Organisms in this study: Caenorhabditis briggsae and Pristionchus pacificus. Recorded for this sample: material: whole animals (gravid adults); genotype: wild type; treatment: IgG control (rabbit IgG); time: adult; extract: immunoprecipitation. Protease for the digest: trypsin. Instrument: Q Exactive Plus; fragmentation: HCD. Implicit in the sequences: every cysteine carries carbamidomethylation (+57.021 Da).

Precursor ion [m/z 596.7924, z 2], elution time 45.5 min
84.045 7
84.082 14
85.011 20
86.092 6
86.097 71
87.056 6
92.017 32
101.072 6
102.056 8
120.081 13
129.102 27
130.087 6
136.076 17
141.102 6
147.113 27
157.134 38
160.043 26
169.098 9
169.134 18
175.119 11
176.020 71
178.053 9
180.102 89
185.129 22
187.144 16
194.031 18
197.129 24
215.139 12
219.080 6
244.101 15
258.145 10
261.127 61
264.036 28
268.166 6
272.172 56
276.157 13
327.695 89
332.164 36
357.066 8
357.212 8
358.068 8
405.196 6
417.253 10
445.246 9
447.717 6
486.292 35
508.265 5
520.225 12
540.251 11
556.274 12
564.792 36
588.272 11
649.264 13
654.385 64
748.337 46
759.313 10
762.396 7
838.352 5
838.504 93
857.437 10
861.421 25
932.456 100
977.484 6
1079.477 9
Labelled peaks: 932.456: y8, 86.097: L/I immonium, 261.127: b2, 748.337: y6, 332.164: b3, 564.792: precursor-CH4SO^2, 129.102: y1-H2O, 147.113: y1, 861.421: y7, 197.129: b2-CH4SO, 84.082: K-NH3 immonium, 649.264: y5, 276.157: y2, 520.225: y4, 540.251: y9^2, 417.253: a4, 258.145: y2-H2O, 445.246: b4, 102.056: E immonium, 84.045: E-H2O immonium, 130.087: y1-NH3, 405.196: y3, 268.166: b3-CH4SO
Rank 1: LM[Oxidation]AIVEDEEK
Certainty: confident, 99%
Chemical formula: C50H85N11O20S | Monoisotopic mass: 1191.5693 Da | Error: +0.8 ppm | Cleavages seen: 9 of 9 | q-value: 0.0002 | Source protein: Nucleolar protein 56 (WBGene00280392, A0A2A6C1I1) | Location: 244-253 | Species: Pristionchus pacificus | Residues whose order the peaks leave open: none